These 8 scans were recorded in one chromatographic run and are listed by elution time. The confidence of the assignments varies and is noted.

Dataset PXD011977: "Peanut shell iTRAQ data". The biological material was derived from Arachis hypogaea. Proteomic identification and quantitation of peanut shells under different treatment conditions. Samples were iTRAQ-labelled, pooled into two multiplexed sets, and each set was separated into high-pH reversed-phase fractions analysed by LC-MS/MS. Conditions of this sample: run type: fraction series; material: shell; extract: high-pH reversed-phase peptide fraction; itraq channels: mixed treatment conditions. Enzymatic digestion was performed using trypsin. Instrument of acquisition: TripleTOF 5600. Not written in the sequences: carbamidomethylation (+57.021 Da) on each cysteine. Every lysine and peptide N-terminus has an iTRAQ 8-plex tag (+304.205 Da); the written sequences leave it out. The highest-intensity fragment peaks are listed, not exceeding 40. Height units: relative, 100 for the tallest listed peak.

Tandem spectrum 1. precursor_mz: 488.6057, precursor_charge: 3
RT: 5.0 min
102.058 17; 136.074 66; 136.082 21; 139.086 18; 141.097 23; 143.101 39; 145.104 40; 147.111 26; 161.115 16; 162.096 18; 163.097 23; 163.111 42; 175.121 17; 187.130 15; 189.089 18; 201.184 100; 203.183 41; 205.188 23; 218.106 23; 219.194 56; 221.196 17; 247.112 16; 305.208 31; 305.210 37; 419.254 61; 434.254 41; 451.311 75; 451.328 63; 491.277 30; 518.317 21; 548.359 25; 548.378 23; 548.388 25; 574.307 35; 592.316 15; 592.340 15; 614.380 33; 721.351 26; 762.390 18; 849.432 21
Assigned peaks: {"y1 +K": 451.31, "y2 +P": 548.38, "b1 +N": 419.25, "b2 +V": 518.32, "b4 +ED": 762.39, "tag ion": 305.21}
Putative peptide: NVEDPGPK
Probability: 70%
Not ruled out: EGTEQYK at M+1 15%

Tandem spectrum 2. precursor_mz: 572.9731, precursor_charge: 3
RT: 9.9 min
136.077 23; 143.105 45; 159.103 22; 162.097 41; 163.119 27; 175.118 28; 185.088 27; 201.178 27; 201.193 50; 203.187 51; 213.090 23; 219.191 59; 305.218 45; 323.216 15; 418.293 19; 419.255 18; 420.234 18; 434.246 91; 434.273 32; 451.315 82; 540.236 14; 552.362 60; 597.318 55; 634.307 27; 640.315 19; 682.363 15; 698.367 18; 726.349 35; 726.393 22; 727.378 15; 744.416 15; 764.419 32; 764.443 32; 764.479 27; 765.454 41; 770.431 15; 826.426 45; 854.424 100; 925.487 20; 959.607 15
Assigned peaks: {"y1 +K": 451.32, "y2 +T": 552.36, "y4 +PD": 764.44, "b2 +EY": 597.32, "b3 +E": 726.35, "b4 +Q": 854.42, "a3": 698.37, "a4": 826.43, "immonium Y": 136.08}
Putative peptide: EYEQVPDTK
Probability: 90%
PTMs: only the fixed ones
Precursor mass error: -12.6 ppm
Cleavages seen: 6 of 8

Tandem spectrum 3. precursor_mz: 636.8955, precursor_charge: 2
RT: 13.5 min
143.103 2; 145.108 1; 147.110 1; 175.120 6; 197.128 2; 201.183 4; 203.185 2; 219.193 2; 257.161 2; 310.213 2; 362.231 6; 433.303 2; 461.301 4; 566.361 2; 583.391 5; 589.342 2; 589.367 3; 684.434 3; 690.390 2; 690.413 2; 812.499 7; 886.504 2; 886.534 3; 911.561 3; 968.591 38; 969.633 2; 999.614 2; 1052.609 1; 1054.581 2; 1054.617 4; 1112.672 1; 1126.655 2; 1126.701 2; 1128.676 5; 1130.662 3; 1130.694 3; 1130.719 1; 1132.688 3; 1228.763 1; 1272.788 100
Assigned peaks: {"y1 +R": 175.12, "y7": 812.50, "y8 +V": 911.56, "b1 +G": 362.23, "b2 +V": 461.30, "b7": 999.61, "y2-NH3": 257.16, "a2": 433.30, "parent": 1272.79}
Putative peptide: GVSPVRVVR
Probability: 50%

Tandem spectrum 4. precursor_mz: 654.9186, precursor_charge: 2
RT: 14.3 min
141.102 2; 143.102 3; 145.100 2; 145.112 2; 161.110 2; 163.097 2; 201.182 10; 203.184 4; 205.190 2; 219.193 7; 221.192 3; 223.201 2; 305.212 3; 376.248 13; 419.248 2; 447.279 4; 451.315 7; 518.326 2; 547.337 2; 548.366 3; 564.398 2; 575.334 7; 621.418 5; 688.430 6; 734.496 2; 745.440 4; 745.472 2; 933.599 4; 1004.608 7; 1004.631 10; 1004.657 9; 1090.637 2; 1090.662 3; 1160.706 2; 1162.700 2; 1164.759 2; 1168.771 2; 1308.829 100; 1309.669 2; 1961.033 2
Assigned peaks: {"y1 +K": 451.32, "y2 +L": 564.40, "y3 +G": 621.42, "y4 +L": 734.50, "y6 +AQ": 933.60, "b1 +A": 376.25, "b2 +A": 447.28, "b3 +Q": 575.33, "b4 +L": 688.43, "b5 +G": 745.44, "a3": 547.34, "parent": 1308.83, "tag ion": 305.21}
Putative peptide: AAQLGLK
Probability: 90%
PTMs: only the fixed ones
Precursor mass error: -12.2 ppm
Cleavages seen: 6 of 6

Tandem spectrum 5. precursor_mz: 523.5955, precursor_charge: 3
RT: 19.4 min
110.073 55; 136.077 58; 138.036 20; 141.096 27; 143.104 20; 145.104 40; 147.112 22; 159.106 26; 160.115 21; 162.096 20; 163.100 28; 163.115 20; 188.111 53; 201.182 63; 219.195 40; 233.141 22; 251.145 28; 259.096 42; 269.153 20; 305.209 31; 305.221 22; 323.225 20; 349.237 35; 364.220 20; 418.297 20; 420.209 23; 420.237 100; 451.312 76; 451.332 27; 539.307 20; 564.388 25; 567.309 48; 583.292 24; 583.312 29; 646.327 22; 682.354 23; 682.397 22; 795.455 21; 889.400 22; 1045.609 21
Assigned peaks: {"y5": 646.33, "y7 +NE": 889.40, "b1 +D": 420.24, "b2 +F": 567.31, "a2": 539.31}
Putative peptide: DFINEDDIQR
Probability: 55%

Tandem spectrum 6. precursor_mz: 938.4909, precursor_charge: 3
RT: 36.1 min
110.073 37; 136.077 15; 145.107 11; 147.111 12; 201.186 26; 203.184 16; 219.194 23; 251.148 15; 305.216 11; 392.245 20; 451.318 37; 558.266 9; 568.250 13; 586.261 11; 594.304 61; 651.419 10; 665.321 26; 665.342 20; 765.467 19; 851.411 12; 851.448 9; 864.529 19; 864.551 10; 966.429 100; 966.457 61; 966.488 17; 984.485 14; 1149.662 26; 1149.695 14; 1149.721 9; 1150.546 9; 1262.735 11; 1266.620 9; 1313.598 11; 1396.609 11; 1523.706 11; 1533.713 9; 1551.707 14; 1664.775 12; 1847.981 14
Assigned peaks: {"y1 +K": 451.32, "b1 +S": 392.25, "b3 +SD": 594.30}
Putative peptide: SSDWADM(ox)VDGFQKSALK
Probability: 85%
PTMs: oxidation on M7
Precursor mass error: -11.5 ppm
Cleavages seen: 3 of 16

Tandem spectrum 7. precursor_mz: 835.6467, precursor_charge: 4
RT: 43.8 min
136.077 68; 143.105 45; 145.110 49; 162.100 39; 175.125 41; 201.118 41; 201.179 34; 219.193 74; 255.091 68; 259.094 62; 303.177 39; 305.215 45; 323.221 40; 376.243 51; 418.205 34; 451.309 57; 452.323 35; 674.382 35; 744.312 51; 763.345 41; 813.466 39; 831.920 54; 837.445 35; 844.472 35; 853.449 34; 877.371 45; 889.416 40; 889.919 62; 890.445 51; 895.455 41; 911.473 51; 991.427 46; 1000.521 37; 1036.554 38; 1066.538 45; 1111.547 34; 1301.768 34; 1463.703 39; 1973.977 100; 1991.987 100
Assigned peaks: {"y14-NH3^2": 889.42, "tag ion": 305.22, "y14-NH3^2+i": 889.92}
Putative peptide: KESDDDDMQFTTQELDEIQRMR at M+1
Probability: 25%
Not ruled out: ESEDVESLRDVVDLTVEENDEDSQQR 15%

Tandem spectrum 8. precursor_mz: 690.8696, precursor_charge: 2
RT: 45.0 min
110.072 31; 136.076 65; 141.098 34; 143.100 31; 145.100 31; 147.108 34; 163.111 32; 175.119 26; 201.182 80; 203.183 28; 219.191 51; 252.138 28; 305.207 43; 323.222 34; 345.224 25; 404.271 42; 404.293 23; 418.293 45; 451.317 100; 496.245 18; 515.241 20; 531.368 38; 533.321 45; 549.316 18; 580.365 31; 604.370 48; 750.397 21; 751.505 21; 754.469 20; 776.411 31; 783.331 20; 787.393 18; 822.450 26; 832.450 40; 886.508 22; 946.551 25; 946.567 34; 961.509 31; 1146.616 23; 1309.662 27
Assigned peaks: {"y1 +R": 175.12, "y3 +VA": 345.22, "b1 +I": 418.29, "b2 +D": 533.32}
Putative peptide: IDESWTVAR
Probability: 50%
Not ruled out: DLGAGNFGVAR 5%